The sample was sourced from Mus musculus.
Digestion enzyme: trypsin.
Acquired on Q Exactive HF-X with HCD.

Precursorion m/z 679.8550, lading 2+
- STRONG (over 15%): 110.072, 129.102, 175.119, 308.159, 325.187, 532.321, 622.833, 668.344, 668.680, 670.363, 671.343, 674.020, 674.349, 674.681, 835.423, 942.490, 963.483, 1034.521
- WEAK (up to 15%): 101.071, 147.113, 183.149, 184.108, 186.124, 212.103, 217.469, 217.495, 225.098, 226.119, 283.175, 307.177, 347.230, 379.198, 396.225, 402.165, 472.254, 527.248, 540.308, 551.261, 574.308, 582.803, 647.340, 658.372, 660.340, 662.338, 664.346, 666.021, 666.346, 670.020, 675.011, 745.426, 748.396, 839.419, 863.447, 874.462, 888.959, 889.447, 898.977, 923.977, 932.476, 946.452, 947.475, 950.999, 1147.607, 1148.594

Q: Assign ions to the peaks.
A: 1034.52 is y10; 129.10 is y1-H2O; 325.19 is b3; 963.48 is y9; 835.42 is y8; 622.83 is y12++; 308.16 is b3-NH3; 671.34 is precursor-NH3++; 532.32 is y5; 212.10 is b2; 396.23 is b4; 379.20 is b4-NH3; 307.18 is b3-H2O; 1147.61 is y11; 647.34 is y6; 748.40 is y7; 184.11 is a2; 574.31 is y11++; 946.45 is y9-NH3; 101.07 is imm Q; 147.11 is y1

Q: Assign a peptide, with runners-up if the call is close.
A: NPIAQSTDGARTK
Est. probability: 0.99
Other possibilities: -